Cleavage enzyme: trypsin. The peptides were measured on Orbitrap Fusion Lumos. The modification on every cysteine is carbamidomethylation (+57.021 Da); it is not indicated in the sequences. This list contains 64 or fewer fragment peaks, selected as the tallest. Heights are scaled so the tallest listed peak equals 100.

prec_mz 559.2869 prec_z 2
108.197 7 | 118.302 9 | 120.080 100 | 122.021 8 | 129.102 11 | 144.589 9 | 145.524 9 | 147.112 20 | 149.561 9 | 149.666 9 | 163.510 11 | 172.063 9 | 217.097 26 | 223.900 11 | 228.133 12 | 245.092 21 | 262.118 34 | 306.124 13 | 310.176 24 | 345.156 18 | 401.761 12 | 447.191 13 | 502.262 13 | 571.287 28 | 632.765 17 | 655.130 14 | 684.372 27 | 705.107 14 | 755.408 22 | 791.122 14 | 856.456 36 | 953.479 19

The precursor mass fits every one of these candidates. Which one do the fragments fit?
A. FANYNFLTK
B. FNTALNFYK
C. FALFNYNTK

FNTALNFYK, option B. Match counts for b and y ions: 1 for A, 7 for B and 1 for C.

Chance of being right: 99%
Peak identities: imm F 120.080 | y(1)-H2O+ 129.102 | y(1)+ 147.112 | int LN 228.133 | b(2)-NH3+ 245.092 | b(2)+ 262.118 | y(2)+ 310.176 | b(3)-H2O+ 345.156 | y(4)+ 571.287 | y(5)+ 684.372 | y(6)+ 755.408 | y(7)+ 856.456 | y(8)-NH3+ 953.479